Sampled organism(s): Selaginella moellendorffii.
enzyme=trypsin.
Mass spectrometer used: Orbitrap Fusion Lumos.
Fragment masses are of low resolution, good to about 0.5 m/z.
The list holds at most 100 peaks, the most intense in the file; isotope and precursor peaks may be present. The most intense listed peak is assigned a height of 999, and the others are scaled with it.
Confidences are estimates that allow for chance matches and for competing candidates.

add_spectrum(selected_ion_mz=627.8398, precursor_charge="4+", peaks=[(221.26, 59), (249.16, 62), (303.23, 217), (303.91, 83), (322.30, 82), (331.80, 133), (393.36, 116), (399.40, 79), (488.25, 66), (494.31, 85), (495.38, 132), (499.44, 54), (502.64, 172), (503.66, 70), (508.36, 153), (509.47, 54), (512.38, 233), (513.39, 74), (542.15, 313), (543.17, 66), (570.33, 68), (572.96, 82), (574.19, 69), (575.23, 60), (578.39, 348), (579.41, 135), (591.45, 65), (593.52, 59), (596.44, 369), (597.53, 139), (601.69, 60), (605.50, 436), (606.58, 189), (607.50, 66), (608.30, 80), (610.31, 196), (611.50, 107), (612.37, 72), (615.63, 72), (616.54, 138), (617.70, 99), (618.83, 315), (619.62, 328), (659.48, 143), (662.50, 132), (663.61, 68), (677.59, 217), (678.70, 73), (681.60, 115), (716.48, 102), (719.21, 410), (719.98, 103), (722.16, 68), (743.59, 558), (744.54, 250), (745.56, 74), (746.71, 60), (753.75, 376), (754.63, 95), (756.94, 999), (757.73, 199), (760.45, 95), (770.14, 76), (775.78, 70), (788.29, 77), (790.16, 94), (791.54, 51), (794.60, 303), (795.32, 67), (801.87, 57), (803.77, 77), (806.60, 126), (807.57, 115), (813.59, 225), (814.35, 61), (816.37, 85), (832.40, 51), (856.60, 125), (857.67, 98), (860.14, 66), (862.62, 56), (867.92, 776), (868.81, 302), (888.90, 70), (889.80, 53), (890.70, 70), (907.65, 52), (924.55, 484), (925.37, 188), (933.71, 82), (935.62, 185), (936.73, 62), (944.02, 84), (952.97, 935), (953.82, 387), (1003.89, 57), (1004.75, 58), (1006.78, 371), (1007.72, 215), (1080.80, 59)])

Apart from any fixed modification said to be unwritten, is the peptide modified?
None.

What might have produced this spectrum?
AGIILHPTSLPGPHGIGDLGPDAFR (confident, 99%)

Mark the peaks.
303.23 (b6++ or y5++), 322.30 (y2+), 331.80 (y6++), 393.36 (y3+), 502.64 (b10++ or y15+++), 508.36 (y4+), 509.47 (y4+ M+1), 605.50 (y5+ or b6+), 616.54 (b19+++), 618.83 (b13-H2O++ or y12-H2O++), 662.50 (y6+), 663.61 (y6+ M+1), 753.75 (y15++), 867.92 (b18++), 952.97 (y19++ or b20++)

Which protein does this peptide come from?
4-alpha-glucanotransferase (SELMODRAFT_444105, D8S6H4), residues 30 to 54 (shared; other genes: 2).